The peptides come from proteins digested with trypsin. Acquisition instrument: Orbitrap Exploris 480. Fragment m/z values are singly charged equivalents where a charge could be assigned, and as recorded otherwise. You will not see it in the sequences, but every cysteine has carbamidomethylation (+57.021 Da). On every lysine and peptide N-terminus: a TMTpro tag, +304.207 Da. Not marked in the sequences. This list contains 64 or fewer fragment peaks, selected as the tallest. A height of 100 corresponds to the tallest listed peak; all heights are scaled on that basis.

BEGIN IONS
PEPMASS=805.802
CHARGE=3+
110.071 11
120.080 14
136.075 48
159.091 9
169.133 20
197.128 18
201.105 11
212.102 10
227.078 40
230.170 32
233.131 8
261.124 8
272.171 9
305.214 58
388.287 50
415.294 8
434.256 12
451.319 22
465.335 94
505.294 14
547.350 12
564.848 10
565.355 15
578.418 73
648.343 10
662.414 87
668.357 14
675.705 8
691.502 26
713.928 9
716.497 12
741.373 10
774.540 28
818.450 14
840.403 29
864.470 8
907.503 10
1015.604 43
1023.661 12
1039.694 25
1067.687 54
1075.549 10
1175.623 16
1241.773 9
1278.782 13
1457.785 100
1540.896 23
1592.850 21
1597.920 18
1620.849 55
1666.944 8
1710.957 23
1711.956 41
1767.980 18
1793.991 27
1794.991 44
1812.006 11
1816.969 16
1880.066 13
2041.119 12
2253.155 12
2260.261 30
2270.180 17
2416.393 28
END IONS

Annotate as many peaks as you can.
{"b6-NH3++": 662.414, "tag ion": 305.214, "Imm-Y": 136.075, "b3": 1015.604, "y7": 818.450, "y9": 1075.549, "b4++": 564.848, "y5": 648.343, "b5": 1241.773, "y2": 272.171}

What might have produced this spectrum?
KYDLIVQEAVYVNPR
Est. probability: 99%
Other candidates: none in contention

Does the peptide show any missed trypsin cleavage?
The missed-cleavage count is 1, with no cut after K1.

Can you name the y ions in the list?
y2, y5, y7 and y9.

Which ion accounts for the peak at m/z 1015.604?
The peak at m/z 1015.604 is assigned to b3, which represents the first 3 residues (KYD), charge 1+.

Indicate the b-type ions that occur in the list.
b3, b4 and b5.